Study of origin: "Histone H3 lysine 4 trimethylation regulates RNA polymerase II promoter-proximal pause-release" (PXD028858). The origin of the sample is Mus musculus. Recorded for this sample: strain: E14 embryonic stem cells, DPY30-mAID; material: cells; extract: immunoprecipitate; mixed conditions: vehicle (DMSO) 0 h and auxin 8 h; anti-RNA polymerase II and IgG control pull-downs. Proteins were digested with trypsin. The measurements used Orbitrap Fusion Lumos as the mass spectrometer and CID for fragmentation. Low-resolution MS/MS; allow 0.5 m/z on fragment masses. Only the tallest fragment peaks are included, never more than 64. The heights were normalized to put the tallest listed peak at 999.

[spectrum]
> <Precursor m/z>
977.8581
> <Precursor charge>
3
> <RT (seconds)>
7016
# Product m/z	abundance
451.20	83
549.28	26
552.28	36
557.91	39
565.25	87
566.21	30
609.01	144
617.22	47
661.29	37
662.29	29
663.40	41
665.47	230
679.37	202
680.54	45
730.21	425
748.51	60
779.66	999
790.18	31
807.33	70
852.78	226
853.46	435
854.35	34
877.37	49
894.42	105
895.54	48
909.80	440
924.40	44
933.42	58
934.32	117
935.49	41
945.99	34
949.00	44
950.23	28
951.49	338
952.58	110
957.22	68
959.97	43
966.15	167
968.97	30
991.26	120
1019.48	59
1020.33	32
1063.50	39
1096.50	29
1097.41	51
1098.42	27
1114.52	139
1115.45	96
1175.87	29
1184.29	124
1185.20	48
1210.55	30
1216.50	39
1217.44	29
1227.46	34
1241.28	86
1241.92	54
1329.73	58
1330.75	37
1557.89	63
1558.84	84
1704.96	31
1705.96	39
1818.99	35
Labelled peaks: y1 +K(tmtpro) = 451.20, y2 +N = 565.25, y3 +N = 679.37, y4 +Q = 807.33, y5 +S = 894.42, y6 +G = 951.49, y7 +Y = 1114.52, y7²⁺ = 557.91, y8 +I = 1227.46, b4 = 748.51, b8 = 1216.50, b8²⁺ = 609.01, b9 +I = 1329.73, b9²⁺ = 665.47, b10²⁺ +E = 730.21, b11 +V = 1557.89, b11²⁺ = 779.66, b12 +F = 1704.96, b12²⁺ = 852.78, b13²⁺ +I = 909.80, b14²⁺ +Y = 991.26, b15²⁺ +G = 1019.48, b18²⁺ +SQN = 1184.29, b19²⁺ +N = 1241.28, y5-NH3 = 877.37, y6-H2O = 933.42, y6-NH3 = 934.32, y7-H2O = 1096.50, y7-NH3 = 1097.41, y8-NH3 = 1210.55, y2 M+1 = 566.21, y3 M+1 = 680.54, y5 M+1 = 895.54, y6-NH3 M+1 = 935.49, y6 M+1 = 952.58, y7-NH3 M+1 = 1098.42, y7 M+1 = 1115.45, b8 M+1 = 1217.44, b9 M+1 = 1330.75, b12 M+1 = 1705.96
Peptide call: (tmtpro)-NLESPEELIEVFIYGSQNNK(tmtpro) (99%)
PTMs: a TMTpro tag on the N-terminus and a TMTpro tag on K20
Formula: C119[13C]14H209N27[15N]4O42
Precursor error: +0.1 ppm
Share of listed intensity explained: 77%
Bond coverage: 13 of 19
Stretches of unproven order: N1-S4, P5-L8